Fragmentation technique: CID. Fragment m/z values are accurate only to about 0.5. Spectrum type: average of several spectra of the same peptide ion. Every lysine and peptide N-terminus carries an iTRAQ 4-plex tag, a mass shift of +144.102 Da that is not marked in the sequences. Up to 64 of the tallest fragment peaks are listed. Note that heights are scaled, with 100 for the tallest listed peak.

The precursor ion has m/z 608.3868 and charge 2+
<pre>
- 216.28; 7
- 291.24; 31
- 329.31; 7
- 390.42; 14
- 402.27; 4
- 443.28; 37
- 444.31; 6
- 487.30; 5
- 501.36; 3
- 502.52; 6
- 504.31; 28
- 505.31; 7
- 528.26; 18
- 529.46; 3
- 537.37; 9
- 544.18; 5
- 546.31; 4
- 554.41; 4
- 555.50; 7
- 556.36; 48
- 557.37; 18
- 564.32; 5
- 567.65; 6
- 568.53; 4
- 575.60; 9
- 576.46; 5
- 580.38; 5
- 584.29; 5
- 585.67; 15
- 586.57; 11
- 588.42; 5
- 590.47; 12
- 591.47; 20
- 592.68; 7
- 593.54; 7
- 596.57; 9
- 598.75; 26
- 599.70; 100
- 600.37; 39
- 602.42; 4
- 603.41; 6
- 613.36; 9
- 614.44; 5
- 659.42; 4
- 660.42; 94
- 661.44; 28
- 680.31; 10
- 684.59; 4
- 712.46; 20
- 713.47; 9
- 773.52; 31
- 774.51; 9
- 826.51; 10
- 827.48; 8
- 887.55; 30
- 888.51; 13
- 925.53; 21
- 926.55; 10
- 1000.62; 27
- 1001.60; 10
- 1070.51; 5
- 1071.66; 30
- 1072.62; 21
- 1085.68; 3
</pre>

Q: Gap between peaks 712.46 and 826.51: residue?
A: The residue matching the gap of 114.05 is asparagine (N), residue mass 114.04.

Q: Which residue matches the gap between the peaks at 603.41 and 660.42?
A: A gap of 57.01 fits glycine (G), residue mass 57.02.

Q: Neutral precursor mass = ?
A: Mass (neutral) 1214.759 Da, computed as (m/z − 1.00728) × 2.

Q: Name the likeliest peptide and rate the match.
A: {"ALNLGVNVK": "confident"}

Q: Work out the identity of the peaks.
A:
* 599.70 = parent-H2O^2+
* 660.42 = y5
* 556.36 = b4
* 600.37 = parent-NH3^2+
* 443.28 = b3
* 291.24 = y1
* 773.52 = y6
* 887.55 = y7
* 661.44 = y5 iso1
* 504.31 = y3
* 1000.62 = y8
* 925.53 = b8
* 712.46 = b6
* 557.37 = b4 iso1
* 390.42 = y2
* 888.51 = y7 iso1
* 926.55 = b8 iso1
* 1001.60 = y8 iso1
* 826.51 = b7
* 613.36 = b5
* 713.47 = b6 iso1
* 774.51 = y6 iso1
* 216.28 = b1
* 329.31 = b2
* 505.31 = y3 iso1
* 603.41 = y4
* 487.30 = y3-NH3
* 614.44 = b5 iso1